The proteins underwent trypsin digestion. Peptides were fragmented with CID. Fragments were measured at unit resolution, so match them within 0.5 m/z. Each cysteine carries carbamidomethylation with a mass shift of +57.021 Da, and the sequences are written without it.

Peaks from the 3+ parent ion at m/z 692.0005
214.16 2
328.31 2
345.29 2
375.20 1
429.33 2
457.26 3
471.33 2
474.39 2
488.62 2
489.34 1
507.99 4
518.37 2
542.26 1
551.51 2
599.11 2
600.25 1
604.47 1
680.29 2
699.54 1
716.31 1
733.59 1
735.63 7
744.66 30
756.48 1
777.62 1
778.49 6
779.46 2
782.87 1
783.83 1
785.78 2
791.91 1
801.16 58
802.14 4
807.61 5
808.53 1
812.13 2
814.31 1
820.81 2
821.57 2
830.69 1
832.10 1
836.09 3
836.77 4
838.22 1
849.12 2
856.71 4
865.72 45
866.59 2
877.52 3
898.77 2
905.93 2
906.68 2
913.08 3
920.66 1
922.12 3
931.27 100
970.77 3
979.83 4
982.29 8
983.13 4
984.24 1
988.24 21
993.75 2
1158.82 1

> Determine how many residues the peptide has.
It has 18 residues.

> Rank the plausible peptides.
VNMELEVTGSHVMEELEK, very high, 99%

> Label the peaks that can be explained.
[(778.49, "y6"), (877.52, "y7"), (507.99, "y8++"), (744.66, "y13++"), (801.16, "y14++"), (865.72, "y15++"), (931.27, "y16++"), (988.24, "y17++"), (345.29, "b3"), (922.12, "y16-H2O++"), (457.26, "b4-NH3"), (779.46, "y6 isotope")]

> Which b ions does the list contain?
b3.

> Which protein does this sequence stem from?
Flagellar protein FliL (B9G79_02800, A0A1Z3ND25, Bdellovibrio bacteriovorus), residues 107 to 124.

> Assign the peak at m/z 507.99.
For m/z 507.99, the assignment is y8++: the last 8 residues (HVMEELEK), charge 2+.